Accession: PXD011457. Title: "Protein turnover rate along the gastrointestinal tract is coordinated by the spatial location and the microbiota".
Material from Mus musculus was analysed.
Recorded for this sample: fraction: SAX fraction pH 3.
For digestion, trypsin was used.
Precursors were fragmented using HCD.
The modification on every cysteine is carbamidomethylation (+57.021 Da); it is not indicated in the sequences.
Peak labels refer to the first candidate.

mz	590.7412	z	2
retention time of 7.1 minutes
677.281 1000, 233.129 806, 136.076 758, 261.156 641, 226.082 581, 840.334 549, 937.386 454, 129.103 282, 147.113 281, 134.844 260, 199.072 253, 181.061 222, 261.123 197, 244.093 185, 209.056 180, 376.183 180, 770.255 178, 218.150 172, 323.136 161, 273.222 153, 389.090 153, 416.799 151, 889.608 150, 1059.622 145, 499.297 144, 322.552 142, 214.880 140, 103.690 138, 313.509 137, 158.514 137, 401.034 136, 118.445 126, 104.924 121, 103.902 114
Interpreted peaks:
- 129.103: y1-18
- 136.076: Y immonium
- 147.113: y1
- 226.082: b2-18
- 233.129: internal-PY-28
- 244.093: b2
- 261.123: internal-PY
- 261.156: y2
- 323.136: b3-18
- 376.183: y3
- 677.281: y6
- 840.334: y7
- 937.386: y8
Putative peptide: ENPYGEDDNK - 0.99
Modifications: none
Monoisotopic mass: 1179.4680 Da
Observed mass: 1179.468 Da
Stretches of unproven order: E1-N2, G5-D7